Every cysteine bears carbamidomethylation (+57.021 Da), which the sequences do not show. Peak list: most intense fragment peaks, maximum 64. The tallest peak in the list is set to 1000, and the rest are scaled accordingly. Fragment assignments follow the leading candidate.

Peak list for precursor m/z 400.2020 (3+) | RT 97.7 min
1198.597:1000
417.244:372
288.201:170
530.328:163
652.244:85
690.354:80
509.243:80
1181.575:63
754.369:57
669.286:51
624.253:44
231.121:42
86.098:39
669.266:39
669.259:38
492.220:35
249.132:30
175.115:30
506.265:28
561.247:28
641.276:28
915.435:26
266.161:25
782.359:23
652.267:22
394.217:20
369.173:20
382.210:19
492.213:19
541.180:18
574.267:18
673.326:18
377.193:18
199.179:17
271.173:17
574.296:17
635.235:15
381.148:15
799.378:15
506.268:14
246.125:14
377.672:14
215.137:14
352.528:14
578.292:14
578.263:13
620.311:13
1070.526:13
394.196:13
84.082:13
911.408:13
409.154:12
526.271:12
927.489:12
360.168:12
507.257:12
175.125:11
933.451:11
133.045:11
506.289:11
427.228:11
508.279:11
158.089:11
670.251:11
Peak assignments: y2 +LR = 288.201; y3 +E = 417.244; y4 +I = 530.328; y5 +C = 690.354; y7 +QD = 933.451; y8 +H = 1070.526; b2 +KH = 266.161; b3 +Q = 394.217; b4 +D = 509.243; b5 +C = 669.286; b6 +I = 782.359; b7 +E = 911.408; y1-NH3 = 158.089; y2-NH3 = 271.173; y5-NH3 = 673.326; y7-H2O = 915.435; b2-NH3 = 249.132; b3-NH3 = 377.193; b4-NH3 = 492.220; b4-H2O++ = 246.125; b5-NH3 = 652.244; a5 = 641.276; p-H2O+++ = 394.196; p = 1198.597; int(HQD) = 381.148; int(HQDC) = 541.180; imm(K-NH3) = 84.082; imm(L/I) = 86.098
First choice: KHQDCIELR (prob. 0.99)
Chemical formula: C49H83N17O16S; Explained intensity: 76%; From protein: Homoserine dehydrogenase (hom, Q9ZL20); Residues: 250-258; Neutral mass: 1197.584 Da; Residues whose order the peaks leave open: L8-R9

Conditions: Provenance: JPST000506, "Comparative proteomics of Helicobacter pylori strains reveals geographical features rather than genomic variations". Experimental condition: organism: Helicobacter pylori. Proteolysis: trypsin.